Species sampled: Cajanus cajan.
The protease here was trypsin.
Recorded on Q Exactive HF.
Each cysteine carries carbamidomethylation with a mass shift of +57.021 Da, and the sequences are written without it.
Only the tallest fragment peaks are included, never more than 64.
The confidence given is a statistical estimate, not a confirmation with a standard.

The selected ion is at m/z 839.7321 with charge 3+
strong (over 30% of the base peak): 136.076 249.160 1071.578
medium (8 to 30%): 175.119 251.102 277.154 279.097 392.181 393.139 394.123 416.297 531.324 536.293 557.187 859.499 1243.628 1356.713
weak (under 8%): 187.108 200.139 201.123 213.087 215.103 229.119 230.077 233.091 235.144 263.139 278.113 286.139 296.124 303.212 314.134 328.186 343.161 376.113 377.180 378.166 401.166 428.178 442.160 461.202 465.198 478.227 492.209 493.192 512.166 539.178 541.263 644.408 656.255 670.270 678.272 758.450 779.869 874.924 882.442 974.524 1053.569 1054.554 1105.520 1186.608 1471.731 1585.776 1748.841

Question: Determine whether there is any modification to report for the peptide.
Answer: Modifications to report: none.

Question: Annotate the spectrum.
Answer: Y immonium at 136.076, y1 at 175.119, int(DV-CO) at 187.108, y3-NH3++ at 200.139, int(DL-CO) at 201.123, int(DP) at 213.087, int(DV) at 215.103, int(DL) at 229.119, int(ND) at 230.077, int(VY-CO) at 235.144, a2 at 249.160, int(YD-CO) at 251.102, int(VY) at 263.139, b2 at 277.154, int(YN) at 278.113, int(YD) at 279.097, int(DLG) at 286.139, int(PDT-H2O) at 296.124, y2 at 303.212, int(PDT) at 314.134, int(NDL) at 343.161, int(VYN) at 377.180, int(YDV) at 378.166, b3 at 392.181, int(YND) at 393.139, int(DYD) at 394.123, int(DLGD) at 401.166, y3 at 416.297, int(PDTN) at 428.178, int(YDY) at 442.160, int(DVYN) at 492.209, int(DYDV) at 493.192, y4 at 531.324, y9++ at 536.293, int(PDTNI) at 541.263, int(YDYD) at 557.187, y5 at 644.408, b5 at 670.270, y6 at 758.450, y7 at 859.499, y15++ at 874.924, y8 at 974.524, y9-H2O at 1053.569, y9-NH3 at 1054.554, y9 at 1071.578, y10 at 1186.608, y11 at 1243.628, y12 at 1356.713, y13 at 1471.731, y14 at 1585.776, y15 at 1748.841

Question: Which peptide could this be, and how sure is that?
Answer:
1. IYDYDVYNDLGDPDTNIDLKR - confident

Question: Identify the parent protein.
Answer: Lipoxygenase (KK1_043046, A0A151R074), residues 248 to 268.

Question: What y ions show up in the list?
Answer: y1, y2, y3, y4, y5, y6, y7, y8, y9, y10, y11, y12, y13, y14 and y15.